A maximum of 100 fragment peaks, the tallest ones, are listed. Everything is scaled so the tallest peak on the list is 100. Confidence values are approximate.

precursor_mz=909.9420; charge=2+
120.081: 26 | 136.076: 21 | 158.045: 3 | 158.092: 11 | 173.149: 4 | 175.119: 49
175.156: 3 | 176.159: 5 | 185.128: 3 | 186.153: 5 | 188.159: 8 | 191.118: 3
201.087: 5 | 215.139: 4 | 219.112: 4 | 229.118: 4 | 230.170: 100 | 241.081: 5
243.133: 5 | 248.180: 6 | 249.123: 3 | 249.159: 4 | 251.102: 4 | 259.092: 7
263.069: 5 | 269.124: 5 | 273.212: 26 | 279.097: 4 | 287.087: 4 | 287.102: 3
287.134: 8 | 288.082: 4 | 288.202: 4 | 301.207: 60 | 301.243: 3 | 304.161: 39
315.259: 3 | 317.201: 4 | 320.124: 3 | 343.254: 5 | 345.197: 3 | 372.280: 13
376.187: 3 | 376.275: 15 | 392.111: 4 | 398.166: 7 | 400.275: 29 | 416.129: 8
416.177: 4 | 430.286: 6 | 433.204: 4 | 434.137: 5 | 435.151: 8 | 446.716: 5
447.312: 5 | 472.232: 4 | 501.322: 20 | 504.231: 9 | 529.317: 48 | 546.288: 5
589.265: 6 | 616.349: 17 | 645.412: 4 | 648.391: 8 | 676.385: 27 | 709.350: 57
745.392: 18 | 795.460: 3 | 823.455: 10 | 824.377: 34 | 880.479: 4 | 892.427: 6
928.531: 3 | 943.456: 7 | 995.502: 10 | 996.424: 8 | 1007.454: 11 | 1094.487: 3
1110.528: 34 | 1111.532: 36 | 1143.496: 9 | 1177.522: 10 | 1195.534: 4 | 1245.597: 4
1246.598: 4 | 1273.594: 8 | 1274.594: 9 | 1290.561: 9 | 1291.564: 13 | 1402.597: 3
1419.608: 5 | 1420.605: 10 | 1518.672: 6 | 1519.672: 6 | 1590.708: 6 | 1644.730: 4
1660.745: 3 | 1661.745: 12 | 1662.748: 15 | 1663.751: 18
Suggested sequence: [TMT6plex]-AVEFFGDDYIEER [near certain, 99%]
Modifications: a TMT 6/10/11-plex tag on the N-terminus
Chemical formula: C80[13C]4H120N17[15N]O27
Calculated mass: 1817.8675 Da
Precursor mass error: +1.1 ppm
Protein: Protein crooked neck (crn, P17886)
Position in protein: 236-248
Protein's organism: Drosophila melanogaster
Measured neutral mass: 1817.869 Da
Order not fixed by the main ion series: none
Ion assignments: 175.12 (y1), 304.16 (y2), 433.20 (y3), 546.29 (y4), 709.35 (y5), 824.38 (y6), 996.42 (y8), 1143.50 (y9), 1290.56 (y10), 1419.61 (y11), 1518.67 (y12), 301.21 (b1), 400.28 (b2), 529.32 (b3), 676.39 (b4), 823.46 (b5), 880.48 (b6), 995.50 (b7), 1110.53 (b8), 1273.59 (b9), 158.09 (y1-NH3), 287.13 (y2-NH3), 416.18 (y3-NH3), 273.21 (a1), 372.28 (a2), 501.32 (a3), 648.39 (a4), 795.46 (a5), 1245.60 (a9), 215.14 (internal-IE-CO), 229.12 (internal-VE), 241.08 (internal-EE-H2O), 243.13 (internal-IE), 251.10 (internal-DY-CO), 259.09 (internal-EE), 279.10 (internal-DY), 288.08 (internal-GDD), 320.12 (internal-FGD), 376.19 (internal-VEF), 435.15 (internal-FGDD), 120.08 (imm(F)), 136.08 (imm(Y)), 230.17 (whole tag), 1111.53 (b8+i), 1246.60 (a9+i), 1274.59 (b9+i), 1291.56 (y10+i), 1519.67 (y12+i)

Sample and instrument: Organism: Drosophila melanogaster. Experimental condition: run type: fraction series; strain: w1118; material: thorax (skeletal muscle), male; mixed conditions: age 1 week and 8 weeks; fraction: 7. The enzyme used for digestion was trypsin. Mass spectrometer: Orbitrap Fusion. Fragmentation method: HCD.